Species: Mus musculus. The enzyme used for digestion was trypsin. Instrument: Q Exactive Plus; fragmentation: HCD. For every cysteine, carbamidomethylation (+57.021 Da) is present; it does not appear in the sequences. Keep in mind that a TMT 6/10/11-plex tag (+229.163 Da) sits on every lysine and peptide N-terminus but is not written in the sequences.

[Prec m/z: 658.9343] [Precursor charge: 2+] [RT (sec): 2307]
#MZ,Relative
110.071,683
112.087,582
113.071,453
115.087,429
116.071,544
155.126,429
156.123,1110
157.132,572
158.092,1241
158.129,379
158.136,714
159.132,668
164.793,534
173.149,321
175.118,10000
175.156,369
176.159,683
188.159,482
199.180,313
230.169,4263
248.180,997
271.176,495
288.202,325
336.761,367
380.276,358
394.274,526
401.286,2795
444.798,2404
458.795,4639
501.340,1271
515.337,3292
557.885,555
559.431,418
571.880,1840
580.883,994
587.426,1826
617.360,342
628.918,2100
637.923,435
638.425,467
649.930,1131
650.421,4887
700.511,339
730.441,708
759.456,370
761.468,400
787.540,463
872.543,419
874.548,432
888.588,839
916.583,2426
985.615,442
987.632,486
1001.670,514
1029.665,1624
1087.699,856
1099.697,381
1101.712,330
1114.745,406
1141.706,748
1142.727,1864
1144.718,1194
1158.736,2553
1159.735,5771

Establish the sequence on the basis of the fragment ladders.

Neutral mass 1315.854 Da (precursor m/z 658.9343, 2+).

y ladder, read from the C-terminal end, beginning with water plus a proton (19.018):
y1 175.118: +156.100 = R
y2 288.202: +113.084 = L/I
y3 401.286: +113.084 = L/I
y5 617.360: +216.074 = a gap consistent with D + T, or E + S
y6 730.441: +113.081 = L/I
Taking the last y ion from MH+ leaves 586.42 = K(+229.16) with the terminal +229.16

b fragments, read from the N-terminus, starting with one proton (1.007):
b1 587.426: +586.419 = K(+229.16) with the terminal +229.16
b2 700.511: +113.085 = L/I
b3 787.540: +87.029 = S
b4 916.583: +129.043 = E
b5 1029.665: +113.082 = L/I
Subtracting water and the last b ion from MH+: 269.19 = a gap consistent with L/I + R

The peptide that matches is KLSELLR, with a calculated mass of 1315.859 Da. These steps cannot tell L from I.

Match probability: 95%
Assigned peaks: 112.087 is imm(R-NH3); 158.092 is y1-NH3+; 175.118 is y1+; 230.169 is whole tag; 271.176 is y2-NH3+; 288.202 is y2+; 401.286 is y3+; 458.795 is b4++; 515.337 is b5++; 559.431 is a1+; 571.880 is b6++; 587.426 is b1+; 617.360 is y5+; 649.930 is p-H2O++; 650.421 is p-NH3++; 700.511 is b2+; 730.441 is y6+; 787.540 is b3+; 888.588 is a4+; 916.583 is b4+; 1001.670 is a5+; 1029.665 is b5+